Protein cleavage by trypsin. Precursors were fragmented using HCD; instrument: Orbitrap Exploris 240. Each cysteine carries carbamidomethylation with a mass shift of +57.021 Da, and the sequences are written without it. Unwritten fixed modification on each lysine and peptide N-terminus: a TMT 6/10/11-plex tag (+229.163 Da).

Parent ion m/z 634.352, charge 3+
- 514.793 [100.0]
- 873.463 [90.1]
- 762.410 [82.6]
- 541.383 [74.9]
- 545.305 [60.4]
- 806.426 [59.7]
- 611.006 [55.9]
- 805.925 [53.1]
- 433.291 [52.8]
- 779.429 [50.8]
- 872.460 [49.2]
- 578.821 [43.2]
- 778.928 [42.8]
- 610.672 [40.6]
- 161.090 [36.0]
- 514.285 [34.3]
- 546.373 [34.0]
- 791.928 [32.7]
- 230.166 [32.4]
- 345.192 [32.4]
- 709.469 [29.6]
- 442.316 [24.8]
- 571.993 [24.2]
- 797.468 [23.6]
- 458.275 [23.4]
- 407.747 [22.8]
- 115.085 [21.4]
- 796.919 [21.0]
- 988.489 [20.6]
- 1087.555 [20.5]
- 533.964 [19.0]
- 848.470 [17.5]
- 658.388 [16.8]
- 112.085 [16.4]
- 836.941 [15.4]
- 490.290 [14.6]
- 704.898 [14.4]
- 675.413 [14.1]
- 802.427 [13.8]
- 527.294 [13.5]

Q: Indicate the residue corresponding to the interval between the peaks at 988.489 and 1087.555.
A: The distance between the peaks is 99.066, which fits the residue mass of valine (V), 99.068.

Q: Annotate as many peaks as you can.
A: 161.090: y(2) +AA | 873.463: y(8) | 988.489: y(9) +D | 1087.555: y(10) +V | 778.928: y(14)^2 | 345.192: b(1) +D | 458.275: b(2) +L | 545.305: b(3) +S | 658.388: b(4) +L | 407.747: b(5)^2 +R | 514.793: b(7)^2 +VD | 578.821: b(8)^2 +Q | 527.294: b(3)-H2O | 704.898: b(10)-NH3^2 | 762.410: b(11)-NH3^2 | 805.925: b(12)-NH3^2 | 112.085: imm R-NH3 | 230.166: tag ion | 779.429: y(14)^2 M+1 | 806.426: b(12)-NH3^2 M+1

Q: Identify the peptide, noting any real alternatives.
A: DLSLRVDQIRDSIAA (prob. 99%)

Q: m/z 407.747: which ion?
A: Peak at m/z 407.747, assigned b(5)^2: the first 5 residues (DLSLR), charge 2+.

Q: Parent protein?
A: Tyrosine-protein kinase JAK2 (Jak2, Q62120), residues 1118 to 1132.

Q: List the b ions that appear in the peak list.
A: b1, b2, b3, b4, b5, b7 and b8.